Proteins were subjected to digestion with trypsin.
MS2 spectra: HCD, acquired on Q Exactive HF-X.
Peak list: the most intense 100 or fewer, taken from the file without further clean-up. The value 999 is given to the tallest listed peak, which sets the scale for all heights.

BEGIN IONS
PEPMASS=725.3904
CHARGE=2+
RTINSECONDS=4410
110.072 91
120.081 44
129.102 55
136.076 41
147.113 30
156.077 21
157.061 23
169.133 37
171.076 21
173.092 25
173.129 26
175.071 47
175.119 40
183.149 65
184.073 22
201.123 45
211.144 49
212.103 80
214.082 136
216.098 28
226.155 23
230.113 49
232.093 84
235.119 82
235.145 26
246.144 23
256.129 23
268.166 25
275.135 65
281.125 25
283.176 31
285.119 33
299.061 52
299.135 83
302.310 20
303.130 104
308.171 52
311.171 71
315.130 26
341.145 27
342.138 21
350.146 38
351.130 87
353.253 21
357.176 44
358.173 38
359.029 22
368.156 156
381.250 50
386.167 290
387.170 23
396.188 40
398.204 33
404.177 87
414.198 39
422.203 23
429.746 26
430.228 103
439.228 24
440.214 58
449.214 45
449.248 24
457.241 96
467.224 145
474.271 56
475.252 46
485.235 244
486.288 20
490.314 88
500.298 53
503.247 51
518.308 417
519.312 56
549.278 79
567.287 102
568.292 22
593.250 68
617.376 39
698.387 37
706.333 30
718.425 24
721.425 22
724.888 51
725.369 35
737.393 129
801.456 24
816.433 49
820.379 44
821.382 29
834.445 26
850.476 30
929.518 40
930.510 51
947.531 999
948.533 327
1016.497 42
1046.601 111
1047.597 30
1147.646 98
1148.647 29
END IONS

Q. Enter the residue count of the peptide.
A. Number of residues: 15.

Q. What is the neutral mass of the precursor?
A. Taking the proton mass 1.00728 off the m/z and then multiplying by 2 gives 1448.766 Da.

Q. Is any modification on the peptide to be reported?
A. No, there is none to report.

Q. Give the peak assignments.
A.
110.072  Imm-H
157.061  b2-H2O
173.092  internal AT
173.129  internal TV-CO
175.071  b2
183.149  internal PI-CO
201.123  internal TV
211.144  internal PI
212.103  internal GAT-H2O
214.082  b3-H2O
216.098  internal SGA
230.113  internal GAT
232.093  b3
235.119  internal HP
246.144  y2
268.166  internal PIG
275.135  a4
281.125  internal PSN-H2O
285.119  b4-H2O
299.135  internal PSN
303.130  b4
308.171  internal GIH
381.250  internal PIGI
386.167  b5-H2O
387.170  b5-H2O+i
404.177  b5
430.228  y4
474.271  y9²⁺
475.252  a6
485.235  b6-H2O
503.247  b6
518.308  internal PIGIH
519.312  internal PIGIH+i
549.278  y5-H2O
567.287  y5
568.292  y5+i
737.393  y7
850.476  y8
929.518  y9-H2O
930.510  y9-NH3
947.531  y9
948.533  y9+i
1046.601  y10
1047.597  y10+i
1147.646  y11
1148.647  y11+i

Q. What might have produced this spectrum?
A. SSGATVPIGIHPSNL
Confidence: 99%